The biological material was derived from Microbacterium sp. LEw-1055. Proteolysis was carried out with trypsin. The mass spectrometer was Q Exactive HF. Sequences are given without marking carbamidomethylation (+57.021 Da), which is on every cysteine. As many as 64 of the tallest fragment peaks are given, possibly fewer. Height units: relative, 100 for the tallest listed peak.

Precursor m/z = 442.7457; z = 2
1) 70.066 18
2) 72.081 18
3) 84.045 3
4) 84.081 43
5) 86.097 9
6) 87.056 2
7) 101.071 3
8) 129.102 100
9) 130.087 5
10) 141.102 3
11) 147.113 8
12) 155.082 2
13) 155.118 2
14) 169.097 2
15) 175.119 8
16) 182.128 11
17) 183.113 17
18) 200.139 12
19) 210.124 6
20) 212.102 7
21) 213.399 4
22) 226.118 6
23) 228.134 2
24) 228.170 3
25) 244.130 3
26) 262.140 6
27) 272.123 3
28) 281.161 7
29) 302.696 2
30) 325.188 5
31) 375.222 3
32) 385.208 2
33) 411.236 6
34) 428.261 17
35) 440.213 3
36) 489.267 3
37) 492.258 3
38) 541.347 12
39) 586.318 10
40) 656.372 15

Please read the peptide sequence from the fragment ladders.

The precursor at m/z 442.7457 with charge 2+ has a neutral mass of 883.477 Da.

Reading from the C-terminal end, the y series starts at water plus a proton (19.018):
y1 147.113: +128.095 = K
y2 262.140: +115.027 = D
y3 375.222: +113.082 = L/I
y4 489.267: +114.045 = N
y5 586.318: +97.051 = P
Subtract the last y ion from the whole peptide (MH+): 298.17 = an unassigned stretch

So far the sequence reads (298.17 Da)PNLDK, with masses in place of the unread parts. L is written for L/I.

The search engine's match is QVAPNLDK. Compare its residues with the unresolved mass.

- QVA: calculated 298.164, observed 298.17
The peptide's calculated mass is 883.476 Da.

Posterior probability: 0.99
Interpreted peaks:
ion	m/z
y1-H2O	129.10
immonium K-NH3	84.08
immonium P	70.07
immonium V	72.08
a2	200.14
y5	586.32
immonium L/I	86.10
y1	147.11
b3-H2O	281.16
y2	262.14
b2-H2O	210.12
int(PNL)	325.19
y1-NH3	130.09
immonium Q-NH3	84.05
int(PNLD)	440.21
b5-H2O	492.26
y2-H2O	244.13
a1	101.07
y4	489.27
y3	375.22
b2	228.13
immonium N	87.06